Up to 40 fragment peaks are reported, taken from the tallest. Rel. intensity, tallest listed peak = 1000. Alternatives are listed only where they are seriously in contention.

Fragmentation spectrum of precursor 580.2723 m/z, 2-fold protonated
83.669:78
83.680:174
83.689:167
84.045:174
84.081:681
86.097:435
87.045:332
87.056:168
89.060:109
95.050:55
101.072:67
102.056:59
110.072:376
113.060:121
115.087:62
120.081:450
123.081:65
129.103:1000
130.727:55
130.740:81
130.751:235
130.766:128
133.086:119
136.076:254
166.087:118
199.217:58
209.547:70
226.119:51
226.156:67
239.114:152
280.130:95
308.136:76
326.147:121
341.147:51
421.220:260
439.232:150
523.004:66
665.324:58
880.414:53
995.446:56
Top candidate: THSIPENTNF
Posterior probability: 0.99
Not ruled out: none in contention
PTMs: none; Mass error: -0.4 ppm; Protein match: Mothers against decapentaplegic homolog 2 (SMAD2, Q15796); Position in protein: 197-206; Observed mass: 1158.530 Da; Residues the ladder does not order: T1-H2, P5-E6, N7-T8
Fragment annotation: 166.09: y1 +F, 280.13: y2 +N, 239.11: b2 +TH, 326.15: b3 +S, 439.23: b4 +I, 665.32: b6 +PE, 880.41: b8 +NT, 308.14: b3-H2O, 421.22: b4-H2O, 341.15: internal PEN, 84.05: imm. E-H2O, 86.10: imm. L/I, 87.06: imm. N, 102.06: imm. E, 110.07: imm. H, 120.08: imm. F

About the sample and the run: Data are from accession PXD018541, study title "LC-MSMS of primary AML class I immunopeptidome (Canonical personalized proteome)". Species: Homo sapiens. Recorded for this sample: material: leukemic blasts; clinical group: acute myeloid leukemia; extract: MHC class I peptides. Which protease was used? None; the peptides were measured undigested. The mass spectrometer was Q Exactive HF.